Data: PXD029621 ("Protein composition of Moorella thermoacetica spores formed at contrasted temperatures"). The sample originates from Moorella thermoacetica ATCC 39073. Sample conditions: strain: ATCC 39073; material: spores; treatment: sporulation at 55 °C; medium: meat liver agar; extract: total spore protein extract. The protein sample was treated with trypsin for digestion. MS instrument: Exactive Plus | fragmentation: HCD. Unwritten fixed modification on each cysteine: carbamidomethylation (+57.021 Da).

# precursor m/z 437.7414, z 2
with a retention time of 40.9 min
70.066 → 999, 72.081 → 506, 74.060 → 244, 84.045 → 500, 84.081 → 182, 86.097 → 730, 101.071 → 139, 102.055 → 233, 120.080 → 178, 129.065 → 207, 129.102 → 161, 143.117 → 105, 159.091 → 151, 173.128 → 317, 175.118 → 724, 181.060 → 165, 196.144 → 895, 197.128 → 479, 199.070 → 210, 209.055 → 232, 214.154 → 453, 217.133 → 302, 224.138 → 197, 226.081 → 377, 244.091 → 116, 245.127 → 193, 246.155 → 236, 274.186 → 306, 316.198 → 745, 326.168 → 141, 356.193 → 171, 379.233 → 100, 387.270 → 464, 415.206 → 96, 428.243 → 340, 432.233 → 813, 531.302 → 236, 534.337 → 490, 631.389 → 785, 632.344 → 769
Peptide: ENPFIVR [99%]
Intensity explained: 52%
Order taken from the database: E1-N2
Explained peaks: 70.07 is immonium P; 72.08 is immonium V; 84.05 is immonium E-H2O; 86.10 is immonium L/I; 102.06 is a_1; 120.08 is immonium F; 175.12 is y_1; 217.13 is internal PF-CO; 226.08 is b_2-H2O; 244.09 is b_2; 245.13 is internal PF; 274.19 is y_2; 316.20 is y_5^2+; 387.27 is y_3; 534.34 is y_4; 631.39 is y_5